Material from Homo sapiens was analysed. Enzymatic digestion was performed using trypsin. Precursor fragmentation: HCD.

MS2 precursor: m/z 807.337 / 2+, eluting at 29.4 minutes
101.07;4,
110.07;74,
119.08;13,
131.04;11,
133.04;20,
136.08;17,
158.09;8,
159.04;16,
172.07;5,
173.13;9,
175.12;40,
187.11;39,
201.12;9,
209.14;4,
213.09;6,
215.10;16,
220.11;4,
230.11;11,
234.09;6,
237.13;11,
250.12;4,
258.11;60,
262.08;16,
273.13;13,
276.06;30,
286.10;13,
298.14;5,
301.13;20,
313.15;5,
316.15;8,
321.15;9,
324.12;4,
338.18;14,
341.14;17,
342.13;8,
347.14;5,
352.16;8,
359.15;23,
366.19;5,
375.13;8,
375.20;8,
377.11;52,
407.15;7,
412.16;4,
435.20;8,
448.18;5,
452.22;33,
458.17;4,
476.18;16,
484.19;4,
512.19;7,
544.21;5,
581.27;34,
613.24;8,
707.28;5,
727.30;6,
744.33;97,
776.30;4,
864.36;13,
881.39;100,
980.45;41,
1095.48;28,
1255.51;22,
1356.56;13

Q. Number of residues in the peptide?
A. Residue count: 12.

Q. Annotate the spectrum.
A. y1 +R = 175.12; y2 +Y = 338.18; y3 +N = 452.22; y4 +E = 581.27; y5 +Y = 744.33; y6 +H = 881.39; y7 +V = 980.45; y8 +D = 1095.48; y9 +C(+57.02) = 1255.51; y10 +T = 1356.56; b1 +(+43.01)-D = 159.04; b2 +V = 258.11; b3 +T = 359.15; y1-NH3 = 158.09; y2-NH3 = 321.15; y3-NH3 = 435.20; y5-NH3 = 727.30; y6-NH3 = 864.36; b3-H2O = 341.14; a1 = 131.04; a2 = 230.11; internal VT-CO = 173.13; internal DV-CO = 187.11; internal VT = 201.12; internal VH-CO = 209.14; internal DV = 215.10; internal TC(+57.02)-CO = 234.09; internal VH = 237.13; internal TC(+57.02) = 262.08; internal HY-CO = 273.13; internal C(+57.02)D = 276.06; internal HY = 301.13; internal DVH = 352.16; internal C(+57.02)DV = 375.13; internal TC(+57.02)D = 377.11; internal YEN = 407.15; internal VTC(+57.02)D = 476.18; internal C(+57.02)DVH = 512.19; internal HYEN = 544.21; Imm-H = 110.07; Imm-C(cam) = 133.04; Imm-Y = 136.08

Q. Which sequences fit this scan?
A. (+43.01)-DVTC(+57.02)DVHYENYR (99%)

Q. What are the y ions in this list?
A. y1, y2, y3, y4, y5, y6, y7, y8, y9 and y10.

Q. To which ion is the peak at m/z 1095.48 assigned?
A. The annotation at m/z 1095.48 is y8, which stands for the last 8 residues (DVHYENYR), charge 1+.

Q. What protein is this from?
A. Septin-5 (SEPTIN5, Q99719), residues 297 to 308.